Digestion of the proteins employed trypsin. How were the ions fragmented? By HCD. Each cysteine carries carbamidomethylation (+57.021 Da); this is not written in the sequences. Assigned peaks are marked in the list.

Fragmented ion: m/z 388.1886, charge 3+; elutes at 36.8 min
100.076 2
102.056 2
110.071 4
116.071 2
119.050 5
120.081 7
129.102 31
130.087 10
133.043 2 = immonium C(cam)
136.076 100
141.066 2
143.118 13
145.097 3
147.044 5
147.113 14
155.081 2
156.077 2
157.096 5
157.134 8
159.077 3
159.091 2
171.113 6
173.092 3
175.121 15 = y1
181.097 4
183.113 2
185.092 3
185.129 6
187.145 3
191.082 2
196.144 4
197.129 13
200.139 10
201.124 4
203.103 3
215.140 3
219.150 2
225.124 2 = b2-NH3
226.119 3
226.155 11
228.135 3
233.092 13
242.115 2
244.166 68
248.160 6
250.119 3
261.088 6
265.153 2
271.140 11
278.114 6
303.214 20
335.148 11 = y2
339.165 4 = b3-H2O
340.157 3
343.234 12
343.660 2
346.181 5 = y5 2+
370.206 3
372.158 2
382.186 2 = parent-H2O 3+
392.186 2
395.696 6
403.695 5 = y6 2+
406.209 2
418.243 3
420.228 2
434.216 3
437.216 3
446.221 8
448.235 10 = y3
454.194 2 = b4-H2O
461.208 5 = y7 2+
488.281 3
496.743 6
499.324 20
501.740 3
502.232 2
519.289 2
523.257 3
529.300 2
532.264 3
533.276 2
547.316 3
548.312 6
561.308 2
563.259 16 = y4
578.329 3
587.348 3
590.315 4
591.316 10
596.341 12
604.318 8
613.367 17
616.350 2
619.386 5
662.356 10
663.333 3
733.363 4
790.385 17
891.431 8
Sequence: QLDDKDICR 0.90
Bonds covered: 7 of 8 | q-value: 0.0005 | Precursor neutral mass: 1161.544 Da